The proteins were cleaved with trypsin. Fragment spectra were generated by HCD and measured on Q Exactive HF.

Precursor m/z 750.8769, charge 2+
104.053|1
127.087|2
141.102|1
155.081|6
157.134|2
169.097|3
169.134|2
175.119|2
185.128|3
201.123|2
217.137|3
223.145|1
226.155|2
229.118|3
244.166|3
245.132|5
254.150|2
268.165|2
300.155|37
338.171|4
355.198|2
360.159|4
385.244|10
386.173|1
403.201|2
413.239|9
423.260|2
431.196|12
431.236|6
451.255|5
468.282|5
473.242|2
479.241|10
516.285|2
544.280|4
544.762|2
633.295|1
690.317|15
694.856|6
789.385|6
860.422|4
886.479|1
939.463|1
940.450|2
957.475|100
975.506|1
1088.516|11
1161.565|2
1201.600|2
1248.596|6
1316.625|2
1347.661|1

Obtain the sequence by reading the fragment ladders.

Neutral mass 1499.739 Da (precursor m/z 750.8769, 2+).

From a start of water plus a proton (19.018), the y ions read from the C-terminal end:
y1 175.119: +156.101 = R
y3 431.236: +256.117 = a mass that would fit Q + Q
y5 633.295: +202.059 = possibly A + M, or D + S (order not shown)
y6 690.317: +57.022 = G
y7 789.385: +99.068 = V
y8 860.422: +71.037 = A
y9 957.475: +97.053 = P
y10 1088.516: +131.041 = M
y11 1201.600: +113.084 = L/I
y12 1316.625: +115.025 = D
Subtracting the last y ion from MH+: 184.12 = possibly A + L/I (order not shown)

b fragments, read from the N-terminus, starting with one proton (1.007):
b2 185.128: +184.121 = possibly A + L/I (order not shown)
b3 300.155: +115.027 = D
b4 413.239: +113.084 = L/I
b5 544.280: +131.041 = M

The steps fix [184.121 Da]DLMPAVG[202.059 Da][256.117 Da]R, where a mass stands for residues that they leave open. Mass does not tell L from I, so L stands for either.

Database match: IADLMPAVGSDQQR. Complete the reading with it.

The gap of 184.121 is IA, calculated 184.121.
The gap of 202.059 is SD, calculated 202.059.
The gap of 256.117 is QQ, calculated 256.117.
Total: 1499.740 Da calculated, 1499.739 Da from the precursor.

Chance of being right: 99%
Ions assigned: {"104.053": "imm(M)", "141.102": "int(PA-28)", "157.134": "a2", "169.097": "int(PA)", "175.119": "y1", "185.128": "b2", "201.123": "int(DL-28)", "217.137": "int(LM-28)", "229.118": "int(DL)", "245.132": "int(LM)", "268.165": "int(PAV)", "300.155": "b3", "360.159": "int(DLM)", "385.244": "a4", "413.239": "b4", "431.196": "int(ADLM)", "431.236": "y3", "479.241": "y9^2", "516.285": "a5", "544.280": "b5", "544.762": "y10^2", "633.295": "y5", "690.317": "y6", "789.385": "y7", "860.422": "y8", "939.463": "y9-18", "940.450": "y9-17", "957.475": "y9", "1088.516": "y10", "1201.600": "y11", "1316.625": "y12"}